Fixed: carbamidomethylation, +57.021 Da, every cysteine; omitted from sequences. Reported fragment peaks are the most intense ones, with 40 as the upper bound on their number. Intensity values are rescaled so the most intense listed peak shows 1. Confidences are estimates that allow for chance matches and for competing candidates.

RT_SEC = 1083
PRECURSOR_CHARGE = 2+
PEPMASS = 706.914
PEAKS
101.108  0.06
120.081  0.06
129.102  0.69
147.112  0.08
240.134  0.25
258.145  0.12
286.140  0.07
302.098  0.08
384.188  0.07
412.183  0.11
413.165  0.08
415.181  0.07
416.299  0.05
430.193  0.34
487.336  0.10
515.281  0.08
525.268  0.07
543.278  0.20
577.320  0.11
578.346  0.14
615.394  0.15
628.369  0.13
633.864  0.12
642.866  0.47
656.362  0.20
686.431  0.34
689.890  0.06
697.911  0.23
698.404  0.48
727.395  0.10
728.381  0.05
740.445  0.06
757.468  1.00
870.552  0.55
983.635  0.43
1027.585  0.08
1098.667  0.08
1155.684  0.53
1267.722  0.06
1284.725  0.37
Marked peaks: 101.108: a1, 129.102: y1-H2O, 147.112: y1, 240.134: b2-H2O, 258.145: b2, 286.140: internal GDL, 302.098: internal EGD, 412.183: b4-H2O, 413.165: b4-NH3, 415.181: internal EGDL, 416.299: y3, 430.193: b4, 487.336: y4, 515.281: a5, 525.268: b5-H2O, 543.278: b5, 577.320: b11++, 578.346: y11++, 615.394: y5, 628.369: a6, 633.864: b12++, 642.866: y12++, 656.362: b6, 686.431: y6, 697.911: precursor-H2O++, 698.404: precursor-NH3++, 727.395: b7, 740.445: y7-NH3, 757.468: y7, 870.552: y8, 983.635: y9, 1098.667: y10, 1155.684: y11, 1284.725: y12
Peptide: KEGDLIAAQARLK, 99%
Calculated monoisotopic mass: 1411.8147 Da
Bonds covered: 12 of 12
Protein: Prelamin-A/C (LMNA, P02545)
Residues: 123-135
Protein's organism: Homo sapiens
Order taken from the database: none

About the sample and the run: Biological source: Homo sapiens. Experimental condition: method: Q Exactive, LC-MS/MS. Digestion of the proteins employed trypsin. Fragmentation technique: HCD.